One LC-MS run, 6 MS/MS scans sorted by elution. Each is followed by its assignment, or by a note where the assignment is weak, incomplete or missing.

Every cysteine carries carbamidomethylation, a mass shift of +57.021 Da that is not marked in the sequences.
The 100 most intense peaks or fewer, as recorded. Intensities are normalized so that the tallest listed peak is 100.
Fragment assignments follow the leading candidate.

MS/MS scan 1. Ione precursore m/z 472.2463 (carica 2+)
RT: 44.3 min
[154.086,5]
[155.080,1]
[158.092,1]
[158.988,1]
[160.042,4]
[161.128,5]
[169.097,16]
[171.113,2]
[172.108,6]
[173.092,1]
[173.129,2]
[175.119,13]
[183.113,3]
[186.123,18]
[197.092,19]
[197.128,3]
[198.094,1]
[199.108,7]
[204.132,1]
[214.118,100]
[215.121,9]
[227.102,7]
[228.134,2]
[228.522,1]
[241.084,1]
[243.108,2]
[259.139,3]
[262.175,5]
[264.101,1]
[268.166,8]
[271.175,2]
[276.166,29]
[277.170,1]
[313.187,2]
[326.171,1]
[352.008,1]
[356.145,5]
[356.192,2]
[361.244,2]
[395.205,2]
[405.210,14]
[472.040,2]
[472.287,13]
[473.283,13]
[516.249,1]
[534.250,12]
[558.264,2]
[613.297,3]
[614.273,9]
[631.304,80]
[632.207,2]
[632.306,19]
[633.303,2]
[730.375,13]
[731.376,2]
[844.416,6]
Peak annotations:
214.118	b2
631.304	y5
276.166	y2
197.092	b2-NH3
632.306	y5 13C
186.123	a2
405.210	y3
730.375	y6
534.250	y4
215.121	b2 13C
614.273	y5-NH3
227.102	PE internal
199.108	PE-CO internal
844.416	y7
172.108	y1-NH3
356.145	PEE internal
197.128	VP internal
259.139	y2-NH3
613.297	y5-H2O
633.303	y5 13C2
313.187	b3
731.376	y6 13C
326.171	VPE internal
198.094	b2-NH3 13C
277.170	y2 13C
ID: VNVPEESR[+14.0157]
Est. probability: 75%
Runners-up: VNVPEE[+14.0157]SR [5%]
The site of the modification is ambiguous.

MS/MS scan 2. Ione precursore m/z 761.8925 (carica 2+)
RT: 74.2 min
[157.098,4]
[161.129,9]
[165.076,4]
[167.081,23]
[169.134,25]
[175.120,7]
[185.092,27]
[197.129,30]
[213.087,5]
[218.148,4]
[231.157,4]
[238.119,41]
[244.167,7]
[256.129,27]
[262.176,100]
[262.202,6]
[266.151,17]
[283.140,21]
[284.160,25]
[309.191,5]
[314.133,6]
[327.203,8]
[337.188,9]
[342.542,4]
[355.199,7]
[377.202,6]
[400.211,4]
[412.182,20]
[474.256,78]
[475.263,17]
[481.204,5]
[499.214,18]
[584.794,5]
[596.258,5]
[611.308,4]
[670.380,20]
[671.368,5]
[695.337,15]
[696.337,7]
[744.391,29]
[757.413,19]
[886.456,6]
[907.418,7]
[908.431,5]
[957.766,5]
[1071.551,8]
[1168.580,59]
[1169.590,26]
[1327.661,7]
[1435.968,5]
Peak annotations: nothing assigned
ID: no reliable match

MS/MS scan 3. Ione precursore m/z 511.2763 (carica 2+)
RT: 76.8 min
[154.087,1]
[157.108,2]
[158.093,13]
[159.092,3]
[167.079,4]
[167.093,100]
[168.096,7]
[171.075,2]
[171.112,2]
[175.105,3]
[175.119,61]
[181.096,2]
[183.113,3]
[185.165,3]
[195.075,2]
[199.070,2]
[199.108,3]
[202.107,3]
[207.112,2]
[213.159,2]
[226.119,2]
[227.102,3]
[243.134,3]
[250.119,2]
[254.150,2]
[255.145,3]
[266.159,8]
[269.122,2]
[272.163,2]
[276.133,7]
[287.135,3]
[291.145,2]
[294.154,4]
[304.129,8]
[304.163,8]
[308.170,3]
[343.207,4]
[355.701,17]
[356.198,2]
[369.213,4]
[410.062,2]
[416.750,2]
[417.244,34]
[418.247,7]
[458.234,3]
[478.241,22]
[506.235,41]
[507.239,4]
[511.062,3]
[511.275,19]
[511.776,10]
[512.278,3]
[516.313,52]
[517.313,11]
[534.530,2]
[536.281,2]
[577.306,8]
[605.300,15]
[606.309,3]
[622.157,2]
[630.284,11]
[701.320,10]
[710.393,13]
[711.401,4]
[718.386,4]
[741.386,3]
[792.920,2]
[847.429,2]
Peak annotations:
175.119	y1
516.313	y4
506.235	b4
417.244	y3
511.275	precursor++
605.300	b5
158.093	y1-NH3
517.313	y4 13C
511.776	precursor++ 13C
304.163	y2
577.306	a5
418.247	y3 13C
718.386	b6
294.154	b5-H2O++
507.239	b4 13C
287.135	y2-NH3
512.278	precursor++ 13C2
606.309	b5 13C
243.134	IE internal
185.165	VI-CO internal
847.429	b7
213.159	VI internal
157.108	y1-H2O
ID: M[+15.9949]Q[+0.9840]TKVIER
Est. probability: 70%

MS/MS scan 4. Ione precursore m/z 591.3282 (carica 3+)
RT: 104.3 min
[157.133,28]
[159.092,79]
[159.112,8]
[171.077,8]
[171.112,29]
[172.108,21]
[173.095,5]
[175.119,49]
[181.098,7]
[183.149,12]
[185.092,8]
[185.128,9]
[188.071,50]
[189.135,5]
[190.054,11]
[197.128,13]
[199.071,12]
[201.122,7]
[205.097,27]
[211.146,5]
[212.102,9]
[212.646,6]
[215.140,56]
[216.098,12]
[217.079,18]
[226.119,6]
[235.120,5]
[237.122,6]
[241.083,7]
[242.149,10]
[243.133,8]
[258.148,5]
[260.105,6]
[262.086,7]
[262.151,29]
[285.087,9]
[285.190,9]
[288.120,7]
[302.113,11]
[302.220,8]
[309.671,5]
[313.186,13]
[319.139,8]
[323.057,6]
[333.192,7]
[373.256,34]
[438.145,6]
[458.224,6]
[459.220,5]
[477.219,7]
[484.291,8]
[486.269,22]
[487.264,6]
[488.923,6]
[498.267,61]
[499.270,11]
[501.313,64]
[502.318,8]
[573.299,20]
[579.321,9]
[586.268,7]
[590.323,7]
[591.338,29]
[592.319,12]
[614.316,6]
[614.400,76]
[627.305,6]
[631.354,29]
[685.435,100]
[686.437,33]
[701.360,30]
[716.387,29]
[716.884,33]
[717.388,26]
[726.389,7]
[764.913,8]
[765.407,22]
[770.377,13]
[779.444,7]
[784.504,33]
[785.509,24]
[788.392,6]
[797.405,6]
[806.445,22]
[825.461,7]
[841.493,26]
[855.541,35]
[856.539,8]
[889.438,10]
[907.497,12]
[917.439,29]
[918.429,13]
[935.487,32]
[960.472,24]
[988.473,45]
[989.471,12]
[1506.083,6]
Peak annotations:
685.435	y6
614.400	y5
501.313	y4
988.473	b9
855.541	y8
373.256	y3
784.504	y7
686.437	y6 13C
701.360	b6
917.439	b8
960.472	a9
785.509	y7 13C
486.269	b4
172.108	y1-NH3
573.299	b5
313.186	AIQ internal
770.377	b7-H2O
989.471	b9 13C
889.438	a8
242.149	AVA internal
285.190	y2-NH3
502.318	y4 13C
302.220	y2
856.539	y8 13C
484.291	y4-NH3
288.120	SEA internal
788.392	b7
189.135	y1
459.220	b8++
ID: LRTDSQSEAVAIQAIR[+14.0157]
Est. probability: 85%
Calculated monoisotopic mass: 1770.9588 Da
Share of listed intensity explained: 40%
Species: Mus musculus

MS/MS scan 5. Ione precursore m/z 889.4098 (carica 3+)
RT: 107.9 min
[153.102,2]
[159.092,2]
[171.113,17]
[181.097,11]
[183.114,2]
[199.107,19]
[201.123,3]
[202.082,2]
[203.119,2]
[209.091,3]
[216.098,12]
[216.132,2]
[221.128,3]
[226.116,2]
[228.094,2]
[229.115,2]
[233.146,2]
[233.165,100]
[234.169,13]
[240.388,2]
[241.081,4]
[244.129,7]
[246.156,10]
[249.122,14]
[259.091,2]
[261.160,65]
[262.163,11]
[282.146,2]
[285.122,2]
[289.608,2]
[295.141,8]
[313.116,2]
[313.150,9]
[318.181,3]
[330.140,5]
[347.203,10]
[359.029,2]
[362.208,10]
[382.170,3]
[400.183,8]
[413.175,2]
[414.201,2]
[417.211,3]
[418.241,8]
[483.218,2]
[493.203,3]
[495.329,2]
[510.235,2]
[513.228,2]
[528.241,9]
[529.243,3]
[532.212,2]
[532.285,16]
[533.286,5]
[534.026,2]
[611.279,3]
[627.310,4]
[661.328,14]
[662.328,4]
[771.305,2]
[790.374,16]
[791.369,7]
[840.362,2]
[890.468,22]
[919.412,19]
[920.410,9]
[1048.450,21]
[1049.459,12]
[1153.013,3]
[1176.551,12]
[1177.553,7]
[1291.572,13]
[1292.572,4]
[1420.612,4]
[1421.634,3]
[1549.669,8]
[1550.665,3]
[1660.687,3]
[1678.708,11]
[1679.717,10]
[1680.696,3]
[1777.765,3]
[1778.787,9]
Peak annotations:
233.165	a2
261.160	b2
1048.450	y9
919.412	y8
199.107	TP internal
171.113	TP-CO internal
532.285	y5
790.374	y7
661.328	y6
249.122	FT internal
234.169	a2 13C
1291.572	y11
1176.551	y10
1049.459	y9 13C
216.098	TN internal
262.163	b2 13C
181.097	TP-H2O internal
1678.708	y14
246.156	y2
1679.717	y14 13C
362.208	b3
347.203	y3
313.150	PTN internal
920.410	y8 13C
528.241	PTNSQ internal
1549.669	y13
295.141	PTN-H2O internal
418.241	y4
400.183	PTNS internal
244.129	DK internal
1177.553	y10 13C
533.286	y5 13C
330.140	NSQ internal
1420.612	y12
241.081	EE-H2O internal
1292.572	y11 13C
662.328	y6 13C
627.310	PTNSQV internal
221.128	FT-CO internal
529.243	PTNSQ internal 13C
1777.765	y15
1153.013	y20++
1550.665	y13 13C
1660.687	y14-H2O
259.091	EE internal
414.201	TPTN internal
216.132	DK-CO internal
202.082	NS internal
ID: LFTPTNSQVEEEDKEEEENATGR[+14.0157]
Est. probability: 90%
Calculated monoisotopic mass: 2665.1991 Da
Share of listed intensity explained: 84%
Species: Mus musculus

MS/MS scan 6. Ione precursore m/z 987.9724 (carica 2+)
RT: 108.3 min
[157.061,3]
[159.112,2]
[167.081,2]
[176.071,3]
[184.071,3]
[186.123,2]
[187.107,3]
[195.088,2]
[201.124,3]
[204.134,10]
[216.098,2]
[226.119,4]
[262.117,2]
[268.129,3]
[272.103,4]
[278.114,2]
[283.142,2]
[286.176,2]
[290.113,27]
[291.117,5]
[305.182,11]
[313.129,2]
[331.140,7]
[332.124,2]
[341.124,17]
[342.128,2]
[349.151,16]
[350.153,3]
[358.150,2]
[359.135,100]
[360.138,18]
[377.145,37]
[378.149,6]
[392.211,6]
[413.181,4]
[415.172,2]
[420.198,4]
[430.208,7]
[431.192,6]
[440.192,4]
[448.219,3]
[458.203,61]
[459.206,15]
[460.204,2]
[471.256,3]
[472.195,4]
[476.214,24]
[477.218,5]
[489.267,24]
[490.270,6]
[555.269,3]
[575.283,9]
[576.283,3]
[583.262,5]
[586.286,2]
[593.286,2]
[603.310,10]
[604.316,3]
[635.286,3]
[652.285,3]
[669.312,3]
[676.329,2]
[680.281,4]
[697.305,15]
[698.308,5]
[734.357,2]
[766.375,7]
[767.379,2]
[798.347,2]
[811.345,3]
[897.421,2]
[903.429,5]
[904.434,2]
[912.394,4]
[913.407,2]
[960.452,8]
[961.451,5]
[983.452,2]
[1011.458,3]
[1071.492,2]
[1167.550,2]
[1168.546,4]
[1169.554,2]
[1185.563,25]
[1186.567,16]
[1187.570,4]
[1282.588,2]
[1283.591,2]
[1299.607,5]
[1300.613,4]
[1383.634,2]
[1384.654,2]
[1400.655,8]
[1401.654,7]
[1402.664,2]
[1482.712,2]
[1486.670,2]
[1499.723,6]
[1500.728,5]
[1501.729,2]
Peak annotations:
359.135	b3-H2O
458.203	b4-H2O
377.145	b3
290.113	b2
1185.563	y11
476.214	b4
489.267	y5
360.138	b3-H2O 13C
349.151	a3
1186.567	y11 13C
459.206	b4-H2O 13C
697.305	PQGHYN internal
305.182	y3
204.134	y2
603.310	y6
575.283	b5
960.452	y9
1400.655	y13
766.375	y7
1401.654	y13 13C
378.149	b3 13C
392.211	y4
1499.723	y14
490.270	y5 13C
477.218	b4 13C
291.117	b2 13C
698.308	PQGHYN internal 13C
583.262	PQGHY internal
1500.728	y14 13C
961.451	y9 13C
1299.607	y12
903.429	y8
226.119	PQ internal
1300.613	y12 13C
1187.570	y11 13C2
472.195	GHYN internal
272.103	b2-H2O
420.198	PQGH internal
1168.546	y11-NH3
176.071	b1
471.256	y5-H2O
201.124	VT internal
448.219	a4
187.107	y2-NH3
576.283	b5 13C
350.153	a3 13C
604.316	y6 13C
283.142	PQG internal
1501.729	y14 13C2
767.379	y7 13C
262.117	a2
186.123	y2-H2O
1402.664	y13 13C2
904.434	y8 13C
278.114	YN internal
676.329	b6
1282.588	y12-NH3
593.286	y11++
1383.634	y13-NH3
586.286	y6-NH3
195.088	GH internal
415.172	HYN internal
1167.550	y11-H2O
1071.492	y10-NH3
1169.554	y11-NH3 13C
1283.591	y12-NH3 13C
358.150	GHY internal
1486.670	b13
216.098	TN internal
286.176	SVV internal
ID: [+27.9949]-FNSVVTNPQGHYNPSTGK
Est. probability: 90%
Calculated monoisotopic mass: 1973.9232 Da
Share of listed intensity explained: 86%

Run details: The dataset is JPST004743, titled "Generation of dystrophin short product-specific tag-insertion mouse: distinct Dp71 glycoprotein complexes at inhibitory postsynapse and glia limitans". Sample organism: Mus musculus. Anti-HA immunoprecipitation of Dp71 complexes from adult mouse brain tissue; LC-MS/MS on a Q Exactive. Digestion protease: trypsin. The measurements used Q Exactive as the mass spectrometer and HCD for fragmentation.